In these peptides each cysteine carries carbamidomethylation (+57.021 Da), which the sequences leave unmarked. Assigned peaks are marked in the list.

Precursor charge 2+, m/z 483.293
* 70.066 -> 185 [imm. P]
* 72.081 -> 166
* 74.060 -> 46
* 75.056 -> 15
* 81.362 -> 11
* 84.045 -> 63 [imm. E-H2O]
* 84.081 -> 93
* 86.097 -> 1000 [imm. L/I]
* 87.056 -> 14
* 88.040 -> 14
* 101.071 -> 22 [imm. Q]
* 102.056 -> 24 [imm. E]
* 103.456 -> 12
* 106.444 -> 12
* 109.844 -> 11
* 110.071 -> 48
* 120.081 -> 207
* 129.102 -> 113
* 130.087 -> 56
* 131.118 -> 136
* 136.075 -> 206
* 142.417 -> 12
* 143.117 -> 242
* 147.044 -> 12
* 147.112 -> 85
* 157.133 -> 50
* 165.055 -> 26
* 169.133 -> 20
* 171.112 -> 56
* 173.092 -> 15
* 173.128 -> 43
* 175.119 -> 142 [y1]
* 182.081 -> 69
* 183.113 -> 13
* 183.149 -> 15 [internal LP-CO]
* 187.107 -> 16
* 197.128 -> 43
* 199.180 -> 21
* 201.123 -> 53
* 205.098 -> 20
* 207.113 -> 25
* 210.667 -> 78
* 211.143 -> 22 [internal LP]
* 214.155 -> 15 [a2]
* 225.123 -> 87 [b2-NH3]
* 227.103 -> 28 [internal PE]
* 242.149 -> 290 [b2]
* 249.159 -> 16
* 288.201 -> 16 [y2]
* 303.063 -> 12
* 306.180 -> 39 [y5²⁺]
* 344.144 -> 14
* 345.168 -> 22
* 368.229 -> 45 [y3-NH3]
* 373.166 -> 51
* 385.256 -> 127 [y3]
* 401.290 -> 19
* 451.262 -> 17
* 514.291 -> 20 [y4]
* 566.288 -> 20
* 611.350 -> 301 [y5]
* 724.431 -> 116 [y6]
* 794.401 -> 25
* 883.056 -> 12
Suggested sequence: LQLPEPIR - 0.99
Formula: C44H76N12O12; Explained intensity: 53%; Bond coverage: 6 of 7; Residues the ladder does not order: L1-Q2

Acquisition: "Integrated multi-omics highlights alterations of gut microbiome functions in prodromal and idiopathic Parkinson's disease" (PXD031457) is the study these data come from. Multi-omics study (metagenomics, metatranscriptomics, metabolomics and metaproteomics) of fecal microbiomes from people with Parkinson's disease, people with idiopathic REM sleep behaviour disorder (a prodrome of Parkinson's disease) and healthy controls. These runs are label-free metaproteomics of stool samples, aimed at functional differences of the gut microbiome between the groups. Conditions of this sample: organism: human gut metagenome; material: feces. Peptides were produced with trypsin as the protease. Mass spectrometer: Q Exactive HF.